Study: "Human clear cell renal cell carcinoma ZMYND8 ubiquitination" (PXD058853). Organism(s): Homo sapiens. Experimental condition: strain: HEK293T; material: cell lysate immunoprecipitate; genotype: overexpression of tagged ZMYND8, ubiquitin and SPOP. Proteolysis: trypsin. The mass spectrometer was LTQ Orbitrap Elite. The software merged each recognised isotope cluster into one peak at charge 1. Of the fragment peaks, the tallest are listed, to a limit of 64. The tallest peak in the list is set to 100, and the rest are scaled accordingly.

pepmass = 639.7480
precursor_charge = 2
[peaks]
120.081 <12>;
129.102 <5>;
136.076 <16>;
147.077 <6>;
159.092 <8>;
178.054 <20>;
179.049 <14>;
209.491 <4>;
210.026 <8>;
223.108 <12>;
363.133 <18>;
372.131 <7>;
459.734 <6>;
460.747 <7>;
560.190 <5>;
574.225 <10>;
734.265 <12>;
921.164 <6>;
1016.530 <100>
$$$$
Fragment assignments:
m/z 159.092: Imm-W
m/z 179.049: y1
m/z 363.133: y3
m/z 372.131: C[+57.0215]PN internal
m/z 574.225: y5
m/z 734.265: y6
Putative peptide: SGDWVC[+57.0215]PNPSC[+57.0215]
Probability: 90%
Modifications: carbamidomethylation on C6 and carbamidomethylation on C11; Formula: C52H75N15O19S2; Theoretical neutral mass: 1277.4805 Da; Source protein: TATA-binding protein-associated factor 2N (TAF15, Q92804); Taxon: Homo sapiens